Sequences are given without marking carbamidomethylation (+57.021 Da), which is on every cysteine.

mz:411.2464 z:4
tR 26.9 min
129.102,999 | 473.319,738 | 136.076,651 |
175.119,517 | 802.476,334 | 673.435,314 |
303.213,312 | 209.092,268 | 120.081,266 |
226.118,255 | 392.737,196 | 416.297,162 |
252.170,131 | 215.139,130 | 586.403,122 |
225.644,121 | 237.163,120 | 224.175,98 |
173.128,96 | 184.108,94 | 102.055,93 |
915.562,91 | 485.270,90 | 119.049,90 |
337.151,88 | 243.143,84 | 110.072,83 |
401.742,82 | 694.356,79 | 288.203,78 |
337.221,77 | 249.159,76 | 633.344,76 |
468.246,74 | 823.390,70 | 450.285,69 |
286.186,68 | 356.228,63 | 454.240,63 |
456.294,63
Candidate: NKIENKIESIGLKR (98%)
Theoretical neutral mass: 1640.9574 Da; Error: -0.5 ppm; Matched intensity: 52%; Bonds covered: 11 of 13; From protein: PRA1 family protein 2 (PRAF2, O60831); Position in protein: 147-160
Fragment annotation: 473.32 y4+, 175.12 y1+, 802.48 y7+, 673.44 y6+, 303.21 y2+, 226.12 b2-NH3+, 392.74 y7-H2O++, 416.30 y3+, 586.40 y5+, 237.16 y4++, 102.06 Imm-E, 915.56 y8+, 485.27 b4+, 243.14 b2+, 401.74 y7++, 337.22 y6++, 468.25 b4-NH3+, 286.19 y2-NH3+, 356.23 b3+, 456.29 y4-NH3+

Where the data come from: The sample comes from Homo sapiens. Conditions of this sample: material: primary fibroblasts; treatment: untreated control; extract: cytoplasmic fraction; method: LC-MS/MS data-dependent, Q Exactive, label-free. Enzyme used for proteolysis: trypsin. The fragments were produced by HCD.